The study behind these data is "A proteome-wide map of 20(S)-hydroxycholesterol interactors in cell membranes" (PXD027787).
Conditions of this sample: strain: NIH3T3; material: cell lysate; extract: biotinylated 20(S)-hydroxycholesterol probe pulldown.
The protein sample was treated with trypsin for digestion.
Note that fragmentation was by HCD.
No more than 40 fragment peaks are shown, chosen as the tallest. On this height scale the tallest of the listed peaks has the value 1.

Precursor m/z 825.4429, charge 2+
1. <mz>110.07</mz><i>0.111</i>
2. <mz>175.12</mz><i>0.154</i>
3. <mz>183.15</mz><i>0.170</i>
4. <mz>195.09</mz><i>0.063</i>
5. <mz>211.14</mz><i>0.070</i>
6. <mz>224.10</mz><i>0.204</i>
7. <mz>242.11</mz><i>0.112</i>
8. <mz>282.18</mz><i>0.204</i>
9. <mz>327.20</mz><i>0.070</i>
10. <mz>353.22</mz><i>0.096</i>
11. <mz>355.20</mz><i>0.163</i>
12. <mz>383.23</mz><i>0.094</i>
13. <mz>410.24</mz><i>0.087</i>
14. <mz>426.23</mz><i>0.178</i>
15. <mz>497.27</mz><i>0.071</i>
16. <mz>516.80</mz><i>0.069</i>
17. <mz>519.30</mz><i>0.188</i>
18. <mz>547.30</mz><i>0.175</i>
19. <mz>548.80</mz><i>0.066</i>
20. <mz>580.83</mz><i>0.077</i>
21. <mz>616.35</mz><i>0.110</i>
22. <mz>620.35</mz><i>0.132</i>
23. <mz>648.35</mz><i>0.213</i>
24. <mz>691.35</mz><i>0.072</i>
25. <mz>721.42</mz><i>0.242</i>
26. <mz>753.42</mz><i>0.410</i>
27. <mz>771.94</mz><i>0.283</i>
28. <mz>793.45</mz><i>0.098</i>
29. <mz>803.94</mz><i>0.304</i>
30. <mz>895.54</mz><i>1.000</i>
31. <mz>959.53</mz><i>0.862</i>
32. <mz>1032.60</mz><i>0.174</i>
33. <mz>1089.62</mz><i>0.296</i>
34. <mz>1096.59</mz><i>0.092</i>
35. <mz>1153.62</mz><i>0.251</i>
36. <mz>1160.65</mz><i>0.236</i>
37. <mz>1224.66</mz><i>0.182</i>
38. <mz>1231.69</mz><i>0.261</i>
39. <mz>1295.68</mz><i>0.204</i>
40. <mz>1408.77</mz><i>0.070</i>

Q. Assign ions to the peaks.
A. 175.12 y1 +R, 959.53 y8, 1096.59 y9 +H, 548.80 y9²⁺, 1153.62 y10 +G, 1224.66 y11 +A, 1295.68 y12 +A, 648.35 y12²⁺, 1408.77 y13 +I, 753.42 y14²⁺ +P, 242.11 b2 +[+43.0058]-TP, 355.20 b3 +I, 426.23 b4 +A, 497.27 b5 +A, 691.35 b7 +GH, 895.54 y8-CH4SO, 1032.60 y9-CH4SO, 516.80 y9-CH4SO²⁺, 1089.62 y10-CH4SO, 1160.65 y11-CH4SO, 1231.69 y12-CH4SO, 616.35 y12-CH4SO²⁺, 721.42 y14-CH4SO²⁺, 224.10 b2-H2O, 327.20 a3, 793.45 precursor-CH4SO²⁺, 183.15 int PI-CO, 195.09 int GH, 211.14 int PI, 282.18 int PIA, 353.22 int PIAA, 410.24 int PIAAG, 547.30 int PIAAGH, 110.07 immonium H

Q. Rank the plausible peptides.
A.
1) [+43.0058]-TPIAAGHPSM[+15.9949]NLLLR, fairly high

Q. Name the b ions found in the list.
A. b2, b3, b4, b5 and b7.

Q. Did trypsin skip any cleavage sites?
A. None present.